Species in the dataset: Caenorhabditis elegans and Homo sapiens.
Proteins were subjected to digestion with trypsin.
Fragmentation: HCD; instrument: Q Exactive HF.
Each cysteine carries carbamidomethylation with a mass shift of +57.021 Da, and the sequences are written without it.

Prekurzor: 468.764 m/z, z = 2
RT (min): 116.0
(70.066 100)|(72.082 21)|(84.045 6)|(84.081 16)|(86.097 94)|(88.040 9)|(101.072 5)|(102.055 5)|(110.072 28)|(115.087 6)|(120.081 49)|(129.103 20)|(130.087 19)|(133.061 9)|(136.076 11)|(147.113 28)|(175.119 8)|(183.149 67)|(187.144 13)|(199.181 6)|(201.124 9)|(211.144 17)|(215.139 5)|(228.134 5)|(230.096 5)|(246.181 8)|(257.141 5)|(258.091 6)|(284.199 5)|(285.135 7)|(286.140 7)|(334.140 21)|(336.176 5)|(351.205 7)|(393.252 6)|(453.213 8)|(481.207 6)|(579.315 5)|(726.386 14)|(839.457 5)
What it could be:
1. PIFADFVK [confident]
Chemical formula: C47H69N9O11 | Backbone bonds with an ion: 5 of 7 | Observed mass: 935.513 Da | Residues whose order the peaks leave open: P1-I2, A4-D5
Identified fragments: 70.066 = immonium P, 72.082 = immonium V, 84.081 = immonium K-17, 86.097 = immonium L/I, 88.040 = immonium D, 120.081 = immonium F, 129.103 = y1-18, 130.087 = y1-17, 147.113 = y1, 183.149 = a2, 211.144 = b2, 246.181 = y2, 334.140 = internal FAD, 393.252 = y3, 481.207 = internal FADF, 579.315 = y5, 726.386 = y6